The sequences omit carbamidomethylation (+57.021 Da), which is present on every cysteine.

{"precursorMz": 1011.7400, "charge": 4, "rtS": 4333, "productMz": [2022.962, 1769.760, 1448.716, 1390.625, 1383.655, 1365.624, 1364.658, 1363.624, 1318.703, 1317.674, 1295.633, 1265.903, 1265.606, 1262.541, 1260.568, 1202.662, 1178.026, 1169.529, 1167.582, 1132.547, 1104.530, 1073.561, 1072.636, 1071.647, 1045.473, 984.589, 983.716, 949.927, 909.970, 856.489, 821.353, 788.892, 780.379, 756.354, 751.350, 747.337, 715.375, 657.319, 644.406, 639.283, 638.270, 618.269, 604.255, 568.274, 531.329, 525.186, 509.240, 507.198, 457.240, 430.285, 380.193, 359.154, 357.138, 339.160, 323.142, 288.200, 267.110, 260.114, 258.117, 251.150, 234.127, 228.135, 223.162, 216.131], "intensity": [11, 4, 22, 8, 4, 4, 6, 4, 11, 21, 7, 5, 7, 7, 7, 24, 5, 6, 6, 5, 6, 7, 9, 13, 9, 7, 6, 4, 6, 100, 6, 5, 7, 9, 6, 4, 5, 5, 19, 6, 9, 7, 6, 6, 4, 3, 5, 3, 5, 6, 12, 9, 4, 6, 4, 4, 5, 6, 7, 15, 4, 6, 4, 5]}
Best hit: IHEEEIREMQSQMQETQVQIQMDMSKPDLTAALR, 99%
Formula: C167H279N49O59S4
Calculated mass: 4042.9221 Da
Error: +2.2 ppm
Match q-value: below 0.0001
Measured neutral mass: 4042.931 Da
Fragment assignments:
internal QV 228.14
b2 251.15
internal HE 267.11
y2 288.20
internal QET 359.15
b3 380.19
y4 430.29
internal TQVQ 457.24
b4 509.24
y5 531.33
b5 638.27
y6 644.41
b12-NH3^2 747.34
b6 751.35
y14-NH3^2 780.38
y14^2 788.89
y8 856.49
b15^2 949.93
y9 984.59
y19^2 1073.56
b19-NH3^2 1169.53
b19^2 1178.03
y11 1202.66
y12 1317.67
b11-NH3 1365.62
y13 1448.72
b14 1769.76

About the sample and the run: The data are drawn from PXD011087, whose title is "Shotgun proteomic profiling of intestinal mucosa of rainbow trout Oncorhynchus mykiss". Sample organism: Oncorhynchus mykiss. Conditions of this sample: material: posterior intestinal mucosa; treatment: mock exposure (sterile tryptic soya broth); time: 3 days post exposure; extract: FASP tryptic digest. Protease for the digest: trypsin. Mass spectrometer used: TripleTOF 5600.